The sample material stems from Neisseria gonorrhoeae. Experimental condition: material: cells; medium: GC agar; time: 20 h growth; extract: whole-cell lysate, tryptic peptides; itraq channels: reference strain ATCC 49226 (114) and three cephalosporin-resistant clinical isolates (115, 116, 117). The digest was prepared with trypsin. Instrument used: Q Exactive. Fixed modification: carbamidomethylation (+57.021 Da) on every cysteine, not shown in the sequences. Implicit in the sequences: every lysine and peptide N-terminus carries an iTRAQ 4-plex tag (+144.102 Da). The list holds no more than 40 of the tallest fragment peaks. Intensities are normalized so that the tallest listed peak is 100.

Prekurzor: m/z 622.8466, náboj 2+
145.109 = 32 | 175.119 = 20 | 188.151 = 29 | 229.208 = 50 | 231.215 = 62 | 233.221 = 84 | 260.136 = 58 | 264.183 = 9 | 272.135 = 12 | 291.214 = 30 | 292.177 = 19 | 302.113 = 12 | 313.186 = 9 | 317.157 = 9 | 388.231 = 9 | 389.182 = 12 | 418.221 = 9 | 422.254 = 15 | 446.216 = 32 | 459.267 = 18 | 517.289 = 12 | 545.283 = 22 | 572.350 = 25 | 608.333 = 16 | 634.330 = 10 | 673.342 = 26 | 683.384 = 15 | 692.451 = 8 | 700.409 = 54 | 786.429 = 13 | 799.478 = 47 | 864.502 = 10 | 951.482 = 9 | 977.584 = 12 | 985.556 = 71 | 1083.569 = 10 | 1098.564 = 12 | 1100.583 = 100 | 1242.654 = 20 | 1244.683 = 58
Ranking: {"DWVQLAVNR": "99%"}
PTMs: only the fixed ones
Calculated monoisotopic mass: 1243.6795 Da
Error: -0.7 ppm
Bond coverage: 7 of 8
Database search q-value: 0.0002
Precursor neutral mass: 1243.679 Da
Peaks accounted for:
  985.556 y8
  1244.683 p
  260.136 b1
  700.409 y6
  799.478 y7
  446.216 b2
  145.109 tag ion
  673.342 b4
  572.350 y5
  545.283 b3
  175.119 y1
  459.267 y4
  683.384 y6-NH3
  786.429 b5
  517.289 a3
  272.135 y2-NH3
  388.231 y3
  418.221 a2
  313.186 int QLA